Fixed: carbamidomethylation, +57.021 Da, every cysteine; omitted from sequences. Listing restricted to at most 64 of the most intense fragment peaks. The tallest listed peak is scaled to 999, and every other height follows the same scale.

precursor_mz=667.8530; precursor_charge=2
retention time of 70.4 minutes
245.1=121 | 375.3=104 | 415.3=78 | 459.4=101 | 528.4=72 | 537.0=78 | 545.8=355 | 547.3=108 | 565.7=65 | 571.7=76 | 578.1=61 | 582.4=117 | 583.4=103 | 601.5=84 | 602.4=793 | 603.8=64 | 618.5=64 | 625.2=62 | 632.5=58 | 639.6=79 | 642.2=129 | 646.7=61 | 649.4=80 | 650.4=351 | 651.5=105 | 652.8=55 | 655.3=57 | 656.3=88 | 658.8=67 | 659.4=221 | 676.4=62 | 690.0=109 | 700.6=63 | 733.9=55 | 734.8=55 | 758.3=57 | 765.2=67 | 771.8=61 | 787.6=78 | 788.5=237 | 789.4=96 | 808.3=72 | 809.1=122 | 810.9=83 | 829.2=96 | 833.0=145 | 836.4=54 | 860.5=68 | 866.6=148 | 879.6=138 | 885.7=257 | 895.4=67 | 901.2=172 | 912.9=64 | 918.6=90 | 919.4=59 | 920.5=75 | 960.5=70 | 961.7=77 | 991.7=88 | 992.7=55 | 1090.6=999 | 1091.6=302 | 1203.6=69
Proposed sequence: NFIGDEPFAVLL
Chance of being right: 99%
Competing matches: none close
Mass error: -0.3 ppm
Matched intensity: 31%
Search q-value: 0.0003
Protein: UTP--glucose-1-phosphate uridylyltransferase (gtaB, Q05852)
Protein positions: 119-130
Neutral mass: 1333.691 Da
Cleavage: one end was not made by the enzyme
Order not shown by the fragments: N1-I3, G4-D5, P7-F8, A9-V10
Peak labels: 245.1 (b2-NH3 or y2), 375.3 (b3), 415.3 (y4), 547.3 (b5), 659.4 (y6), 676.4 (b6), 788.5 (y7), 789.4 (y7 iso1), 920.5 (b8), 960.5 (y9), 1090.6 (b10), 1091.6 (b10 iso1), 1203.6 (b11)

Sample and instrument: Source organism: Bacillus subtilis subsp. subtilis str. 168. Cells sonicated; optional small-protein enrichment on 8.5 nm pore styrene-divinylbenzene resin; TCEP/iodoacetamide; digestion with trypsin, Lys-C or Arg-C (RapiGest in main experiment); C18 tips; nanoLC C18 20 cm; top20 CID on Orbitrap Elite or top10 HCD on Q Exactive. The sample: strain: 168 trp+; material: cells (intracellular proteins); extract: Arg-C digest; method: LTQ Orbitrap Elite, CID. Digest: trypsin. Frag. method: CID. MS2 resolution: low (0.5 m/z tolerance).